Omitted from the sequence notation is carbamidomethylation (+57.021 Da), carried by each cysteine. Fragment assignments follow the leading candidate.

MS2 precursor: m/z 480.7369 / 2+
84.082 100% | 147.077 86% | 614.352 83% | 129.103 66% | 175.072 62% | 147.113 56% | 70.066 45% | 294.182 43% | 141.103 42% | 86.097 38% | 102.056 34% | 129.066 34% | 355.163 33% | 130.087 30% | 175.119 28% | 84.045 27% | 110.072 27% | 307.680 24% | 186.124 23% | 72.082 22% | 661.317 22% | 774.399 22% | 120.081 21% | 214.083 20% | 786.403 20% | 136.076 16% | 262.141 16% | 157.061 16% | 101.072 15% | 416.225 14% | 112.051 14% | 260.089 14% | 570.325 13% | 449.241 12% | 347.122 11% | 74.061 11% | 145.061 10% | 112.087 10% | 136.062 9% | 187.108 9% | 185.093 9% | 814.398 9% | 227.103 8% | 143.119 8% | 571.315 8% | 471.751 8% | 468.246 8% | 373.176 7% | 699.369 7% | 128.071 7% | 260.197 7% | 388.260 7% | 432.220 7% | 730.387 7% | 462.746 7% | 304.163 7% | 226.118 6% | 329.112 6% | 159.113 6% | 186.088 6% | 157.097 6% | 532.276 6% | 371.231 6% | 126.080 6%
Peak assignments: 84.082 immonium K-NH3, 147.077 a2, 614.352 y5, 129.103 y1-H2O, 175.072 b2, 147.113 y1, 70.066 immonium P, 86.097 immonium L/I, 102.056 immonium E, 355.163 internal-PEQ, 130.087 y1-NH3, 84.045 immonium E-H2O, 307.680 y5++, 214.083 b3-H2O, 786.403 y7, 157.061 b2-H2O, 101.072 immonium Q, 260.089 internal-SGD, 347.122 b4, 468.246 internal-PEQI, 260.197 y2, 388.260 y3, 329.112 b4-H2O, 371.231 y3-NH3
Candidate: SSGDPEQIK (99%)
Formula: C39H65N11O17; Matched intensity: 60%; Backbone bonds with an ion: 5 of 8; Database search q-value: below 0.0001; Protein's organism: Homo sapiens

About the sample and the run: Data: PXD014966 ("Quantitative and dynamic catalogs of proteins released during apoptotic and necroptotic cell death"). Organism: Homo sapiens. The sample: time: 3 h; method: label-free. Enzyme used for proteolysis: trypsin. Precursor fragmentation: HCD.